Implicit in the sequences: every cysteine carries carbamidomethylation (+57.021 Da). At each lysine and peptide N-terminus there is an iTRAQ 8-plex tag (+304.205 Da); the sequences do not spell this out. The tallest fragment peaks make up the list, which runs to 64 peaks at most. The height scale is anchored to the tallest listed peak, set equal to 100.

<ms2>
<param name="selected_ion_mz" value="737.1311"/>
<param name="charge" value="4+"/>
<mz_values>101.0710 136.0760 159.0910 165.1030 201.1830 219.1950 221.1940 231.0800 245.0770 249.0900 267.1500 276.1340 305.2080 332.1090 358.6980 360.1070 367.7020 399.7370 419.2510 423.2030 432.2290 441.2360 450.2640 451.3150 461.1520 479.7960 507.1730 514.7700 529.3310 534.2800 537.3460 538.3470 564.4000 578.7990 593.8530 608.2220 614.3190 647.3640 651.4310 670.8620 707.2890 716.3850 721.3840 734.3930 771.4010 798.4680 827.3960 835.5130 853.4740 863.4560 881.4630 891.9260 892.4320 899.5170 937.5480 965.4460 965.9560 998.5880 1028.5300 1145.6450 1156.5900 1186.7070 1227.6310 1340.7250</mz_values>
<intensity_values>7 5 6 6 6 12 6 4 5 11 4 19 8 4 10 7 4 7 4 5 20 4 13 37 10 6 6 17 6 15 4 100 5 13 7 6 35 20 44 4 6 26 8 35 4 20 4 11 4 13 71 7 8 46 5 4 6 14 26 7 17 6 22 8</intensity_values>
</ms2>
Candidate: NDLSFFQALTDDEFVTM(ox)ISK (prob. 99%)
Molecular formula: C118[13C]14H205N29[15N]2O42S
Calculated mass: 2944.4989 Da
Matched intensity: 71%
Bonds covered: 16 of 19
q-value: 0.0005
From protein: Cyclic nucleotide-binding domain-containing protein (PTTT1_LOCUS32015, A0A8J9SQF1)
Precursor neutral mass: 2944.495 Da
Fragment ions: 101.0710 -> Q immonium | 231.0800 -> int TM(ox)-18 | 245.0770 -> int DE | 249.0900 -> int TM(ox) | 276.1340 -> int FQ | 332.1090 -> int TDD | 399.7370 -> y4^2 | 419.2510 -> b1 | 423.2030 -> int FFQ | 450.2640 -> y5^2 | 451.3150 -> y1 | 461.1520 -> int TDDE | 507.1730 -> int DDEF | 534.2800 -> b2 | 538.3470 -> y2 | 647.3640 -> b3 | 651.4310 -> y3 | 716.3850 -> b4-18 | 734.3930 -> b4 | 798.4680 -> y4 | 835.5130 -> y5-64 | 853.4740 -> a5 | 863.4560 -> b5-18 | 881.4630 -> b5 | 899.5170 -> y5 | 998.5880 -> y6 | 1028.5300 -> b6 | 1145.6450 -> y7 | 1156.5900 -> b7 | 1227.6310 -> b8 | 1340.7250 -> b9

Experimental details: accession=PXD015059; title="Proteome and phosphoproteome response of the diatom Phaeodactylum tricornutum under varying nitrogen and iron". Organism of origin: Phaeodactylum tricornutum. Conditions of this sample: material: cells. Digested with trypsin. Analysis was carried out on LTQ Orbitrap Velos.